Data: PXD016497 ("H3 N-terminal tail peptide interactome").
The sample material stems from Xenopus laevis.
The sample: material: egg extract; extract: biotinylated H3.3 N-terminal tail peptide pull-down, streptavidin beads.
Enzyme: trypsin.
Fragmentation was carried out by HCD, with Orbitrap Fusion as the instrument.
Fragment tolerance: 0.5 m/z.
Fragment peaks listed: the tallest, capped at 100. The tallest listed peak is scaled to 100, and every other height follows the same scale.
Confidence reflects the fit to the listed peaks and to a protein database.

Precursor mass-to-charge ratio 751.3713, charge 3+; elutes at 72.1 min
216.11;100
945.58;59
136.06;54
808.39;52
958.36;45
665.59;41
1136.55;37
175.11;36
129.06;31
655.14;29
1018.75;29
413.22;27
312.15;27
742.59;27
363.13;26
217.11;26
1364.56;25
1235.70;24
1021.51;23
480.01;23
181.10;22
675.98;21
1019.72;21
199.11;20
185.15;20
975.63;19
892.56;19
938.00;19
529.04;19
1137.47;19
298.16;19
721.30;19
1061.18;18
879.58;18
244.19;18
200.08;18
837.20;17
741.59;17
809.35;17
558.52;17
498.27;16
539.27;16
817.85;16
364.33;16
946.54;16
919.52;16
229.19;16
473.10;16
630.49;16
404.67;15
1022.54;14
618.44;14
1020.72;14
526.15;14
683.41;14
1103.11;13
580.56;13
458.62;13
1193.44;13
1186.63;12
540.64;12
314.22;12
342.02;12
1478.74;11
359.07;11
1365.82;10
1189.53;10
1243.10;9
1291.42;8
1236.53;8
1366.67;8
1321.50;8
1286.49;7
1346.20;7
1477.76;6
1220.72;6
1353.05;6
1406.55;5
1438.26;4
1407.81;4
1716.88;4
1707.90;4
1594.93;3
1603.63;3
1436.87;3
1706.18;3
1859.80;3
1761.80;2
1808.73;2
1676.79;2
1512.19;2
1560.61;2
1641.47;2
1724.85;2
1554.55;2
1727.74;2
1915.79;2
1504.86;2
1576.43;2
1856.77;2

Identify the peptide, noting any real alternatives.
SQFPSLDIEVDGGVGPDNIHR
Certainty: confident, 99%
Other candidates: none

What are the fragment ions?
175.11: y1; 312.15: y2; 539.27: y4; 808.39: y7; 404.67: y7²⁺; 1021.51: y10; 1136.55: y11; 1235.70: y12; 618.44: y12²⁺; 1364.56: y13; 1477.76: y14; 945.58: y18²⁺; 216.11: b2; 363.13: b3; 199.11: b2-NH3; 742.59: b15-H2O²⁺; 809.35: y7 M+1; 1022.54: y10 M+1; 1137.47: y11 M+1; 1236.53: y12 M+1

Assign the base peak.
The peak at m/z 216.11 belongs to b2, i.e. the first 2 residues (SQ), charge 1+.

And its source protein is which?
Ribulose-phosphate 3-epimerase (rpe.S, Q640W5), residues 165 to 185.

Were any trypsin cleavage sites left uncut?
None were missed.

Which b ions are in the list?
b2 and b3.